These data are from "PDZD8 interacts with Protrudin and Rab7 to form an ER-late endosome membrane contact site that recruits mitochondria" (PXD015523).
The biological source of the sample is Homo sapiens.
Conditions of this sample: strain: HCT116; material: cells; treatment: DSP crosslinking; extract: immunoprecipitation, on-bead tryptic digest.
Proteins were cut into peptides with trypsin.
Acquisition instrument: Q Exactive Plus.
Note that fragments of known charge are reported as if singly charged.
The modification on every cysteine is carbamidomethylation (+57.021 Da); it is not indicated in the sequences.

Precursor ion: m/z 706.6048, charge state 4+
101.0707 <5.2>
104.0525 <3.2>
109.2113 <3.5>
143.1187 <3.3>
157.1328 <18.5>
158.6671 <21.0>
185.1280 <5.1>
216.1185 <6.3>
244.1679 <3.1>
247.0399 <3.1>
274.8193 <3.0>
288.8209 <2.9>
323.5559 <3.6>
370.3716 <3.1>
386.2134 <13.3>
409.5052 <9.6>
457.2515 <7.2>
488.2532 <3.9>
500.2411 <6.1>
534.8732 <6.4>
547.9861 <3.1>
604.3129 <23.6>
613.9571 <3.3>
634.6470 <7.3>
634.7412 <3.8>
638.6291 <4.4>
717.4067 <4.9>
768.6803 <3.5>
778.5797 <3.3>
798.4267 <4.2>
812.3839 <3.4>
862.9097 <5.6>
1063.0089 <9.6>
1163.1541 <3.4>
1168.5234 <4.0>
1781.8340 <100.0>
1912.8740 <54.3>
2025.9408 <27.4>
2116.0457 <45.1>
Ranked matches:
1) AIQDGTIVLMGTYDDGATKLNDEARR 90%
Modifications: none
Elemental formula: C118H195N35O43S
Precursor error: +1.1 ppm
Bond coverage: 7 of 25
Source protein: Protein FAM3C (FAM3C, Q92520)
Species: Homo sapiens
Residues the ladder does not order: A1-I2, Q3-I7, Y13-R26
Peak assignments: [(812.3839, "y14(2+)"), (862.9097, "y15(2+)"), (1781.8340, "y16"), (1912.8740, "y17"), (2025.9408, "y18"), (1063.0089, "y19(2+)"), (185.1280, "b2"), (798.4267, "b8"), (157.1328, "a2"), (101.0707, "Imm-Q"), (104.0525, "Imm-M")]